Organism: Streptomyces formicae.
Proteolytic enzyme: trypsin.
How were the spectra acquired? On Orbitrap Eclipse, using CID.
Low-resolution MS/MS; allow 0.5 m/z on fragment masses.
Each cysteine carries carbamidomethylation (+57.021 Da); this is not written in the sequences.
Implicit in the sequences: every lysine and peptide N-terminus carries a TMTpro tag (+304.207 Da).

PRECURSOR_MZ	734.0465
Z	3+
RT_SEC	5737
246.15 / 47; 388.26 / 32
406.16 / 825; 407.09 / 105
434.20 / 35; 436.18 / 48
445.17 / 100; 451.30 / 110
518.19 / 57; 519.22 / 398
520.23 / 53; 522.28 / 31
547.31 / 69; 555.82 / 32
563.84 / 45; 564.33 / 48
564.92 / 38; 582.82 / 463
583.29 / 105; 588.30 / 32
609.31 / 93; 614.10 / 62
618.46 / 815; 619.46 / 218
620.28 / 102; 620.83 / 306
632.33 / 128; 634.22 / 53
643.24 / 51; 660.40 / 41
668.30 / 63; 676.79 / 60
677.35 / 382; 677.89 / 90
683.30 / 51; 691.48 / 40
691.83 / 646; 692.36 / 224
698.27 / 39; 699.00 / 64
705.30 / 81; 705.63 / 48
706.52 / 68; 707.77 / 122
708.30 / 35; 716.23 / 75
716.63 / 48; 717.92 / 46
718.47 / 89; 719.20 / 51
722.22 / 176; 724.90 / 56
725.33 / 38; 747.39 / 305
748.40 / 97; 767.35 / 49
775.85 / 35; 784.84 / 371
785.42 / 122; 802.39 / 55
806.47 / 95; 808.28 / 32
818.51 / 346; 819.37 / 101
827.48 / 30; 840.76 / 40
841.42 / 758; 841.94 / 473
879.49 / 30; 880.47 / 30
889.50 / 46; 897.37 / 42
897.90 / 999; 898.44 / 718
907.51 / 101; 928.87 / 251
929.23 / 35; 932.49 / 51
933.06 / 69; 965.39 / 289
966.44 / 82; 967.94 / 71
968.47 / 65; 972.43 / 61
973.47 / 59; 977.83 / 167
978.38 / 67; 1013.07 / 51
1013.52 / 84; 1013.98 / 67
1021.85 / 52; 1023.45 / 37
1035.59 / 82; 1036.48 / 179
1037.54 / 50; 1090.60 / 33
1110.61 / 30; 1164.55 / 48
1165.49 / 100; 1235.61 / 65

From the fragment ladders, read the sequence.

Converting the precursor at m/z 734.0465 (3+) to neutral mass gives 2199.118 Da.

y series, reading in from the C-terminus, initial value water plus a proton (19.018):
y2 246.15: +227.13 = a gap that may be A + R, or L/I + N, or Q + V (this step gives no order)
y3 406.16: +160.01 = C(+57.02)
y4 519.22: +113.06 = L/I
y5 632.33: +113.11 = L/I
y6 747.39: +115.06 = D
y7 818.51: +71.12 = A
y8 965.39: +146.88 = F
y9 1036.48: +71.09 = A
y10 1165.49: +129.01 = E
The last y ion falls 1034.63 short of MH+, which corresponds to an unread stretch

From a start of one proton (1.007), the b ions read from the N-terminal end:
b1 434.20: +433.19 = E with the terminal +304.21
b2 547.31: +113.11 = L/I
b4 705.30: +157.99 = a gap that may be A + S, or G + T (this step gives no order)
b5 806.47: +101.17 = T
b6 907.51: +101.04 = T
b7 1035.59: +128.08 = Q
b8 1164.55: +128.96 = E
b9 1235.61: +71.06 = A

Sequence with mass gaps: EL<157.99>TTQEAFADLLC<227.13>. Read L as L or I.

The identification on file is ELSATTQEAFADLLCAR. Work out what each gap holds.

157.99: SA, 158.069 by calculation
227.13: AR, 227.138 by calculation
The whole peptide comes to 2199.117 Da, against 2199.118 measured.

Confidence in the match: 99%
Identified fragments: 246.15 y2, 406.16 y3, 407.09 y3 isotope, 434.20 b1, 519.22 y4, 520.23 y4 isotope, 547.31 b2, 582.82 b8^2, 609.31 b9-H2O^2, 618.46 b9^2, 632.33 y5, 677.35 a4, 691.83 b10^2, 705.30 b4, 718.47 b11-H2O^2, 747.39 y6, 784.84 b12^2, 806.47 b5, 818.51 y7, 819.37 y7 isotope, 827.48 y15^2, 841.42 b13^2, 897.90 b14^2, 907.51 b6, 965.39 y8, 966.44 y8 isotope, 977.83 b15^2, 1013.52 b16^2, 1035.59 b7, 1036.48 y9, 1037.54 y9 isotope, 1164.55 b8, 1165.49 y10, 1235.61 b9